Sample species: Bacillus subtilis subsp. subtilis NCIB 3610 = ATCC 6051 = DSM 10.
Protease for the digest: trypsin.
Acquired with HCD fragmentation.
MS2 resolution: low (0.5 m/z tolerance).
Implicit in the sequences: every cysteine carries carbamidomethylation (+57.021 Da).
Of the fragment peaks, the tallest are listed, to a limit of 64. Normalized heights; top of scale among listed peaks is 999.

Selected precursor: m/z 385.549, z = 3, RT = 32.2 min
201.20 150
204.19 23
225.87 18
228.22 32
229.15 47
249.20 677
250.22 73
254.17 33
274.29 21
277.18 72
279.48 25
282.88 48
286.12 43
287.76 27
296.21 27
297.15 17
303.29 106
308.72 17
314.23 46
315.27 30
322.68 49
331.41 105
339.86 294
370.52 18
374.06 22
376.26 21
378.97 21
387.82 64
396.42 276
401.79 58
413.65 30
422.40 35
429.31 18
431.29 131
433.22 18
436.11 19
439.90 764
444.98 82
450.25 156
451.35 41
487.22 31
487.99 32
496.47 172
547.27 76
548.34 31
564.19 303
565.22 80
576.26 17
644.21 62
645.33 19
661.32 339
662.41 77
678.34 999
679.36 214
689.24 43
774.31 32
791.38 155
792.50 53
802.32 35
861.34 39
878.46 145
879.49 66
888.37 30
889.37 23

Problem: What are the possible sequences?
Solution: YLSLNNFKR, 99%

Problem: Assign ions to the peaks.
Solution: 303.29 -> y2, 450.25 -> y3, 564.19 -> y4, 678.34 -> y5, 339.86 -> y5²⁺, 791.38 -> y6, 396.42 -> y6²⁺, 878.46 -> y7, 439.90 -> y7²⁺, 496.47 -> y8²⁺, 277.18 -> b2, 296.21 -> b5²⁺, 286.12 -> y2-NH3, 661.32 -> y5-NH3, 249.20 -> a2, 331.41 -> y8³⁺ or y5-NH3²⁺, 451.35 -> y3+i, 565.22 -> y4+i, 662.41 -> y5-NH3+i, 679.36 -> y5+i, 792.50 -> y6+i, 879.49 -> y7+i

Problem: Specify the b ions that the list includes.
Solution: b2 and b5.